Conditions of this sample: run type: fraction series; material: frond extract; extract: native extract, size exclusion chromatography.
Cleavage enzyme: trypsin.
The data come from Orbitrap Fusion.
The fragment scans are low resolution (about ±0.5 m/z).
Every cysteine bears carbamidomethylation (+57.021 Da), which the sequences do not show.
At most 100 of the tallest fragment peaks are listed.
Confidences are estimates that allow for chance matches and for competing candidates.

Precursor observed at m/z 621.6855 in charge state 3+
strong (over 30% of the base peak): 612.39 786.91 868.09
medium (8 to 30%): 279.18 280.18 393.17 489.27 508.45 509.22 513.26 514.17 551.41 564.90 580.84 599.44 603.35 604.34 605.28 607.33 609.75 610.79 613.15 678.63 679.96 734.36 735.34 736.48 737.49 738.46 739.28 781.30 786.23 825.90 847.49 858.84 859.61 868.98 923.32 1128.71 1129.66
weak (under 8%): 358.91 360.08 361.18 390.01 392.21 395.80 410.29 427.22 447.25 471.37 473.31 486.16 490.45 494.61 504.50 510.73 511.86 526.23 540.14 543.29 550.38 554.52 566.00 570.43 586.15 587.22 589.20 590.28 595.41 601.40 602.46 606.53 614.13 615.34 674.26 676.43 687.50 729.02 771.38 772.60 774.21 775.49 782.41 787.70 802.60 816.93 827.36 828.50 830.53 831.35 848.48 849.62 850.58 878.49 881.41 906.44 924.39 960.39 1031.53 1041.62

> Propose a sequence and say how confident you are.
KYSEVKPALINMVTAAK
Certainty: confident
Runners-up: none found

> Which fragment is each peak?
489.27 = y5 | 734.36 = y7 +NM | 847.49 = y8 +I | 1031.53 = y10 +AL | 1128.71 = y11 +P | 564.90 = y11++ | 678.63 = y13++ +VK | 786.91 = y15++ +SE | 868.09 = y16++ +Y | 607.33 = b5 | 1129.66 = b10 | 603.35 = y6-NH3 | 361.18 = b3-H2O | 858.84 = b16++ or y16-H2O++

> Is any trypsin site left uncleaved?
1 (after K1).

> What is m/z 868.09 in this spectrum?
The ion observed at m/z 868.09 is y16++. It represents the last 16 residues (YSEVKPALINMVTAAK), charge 2+.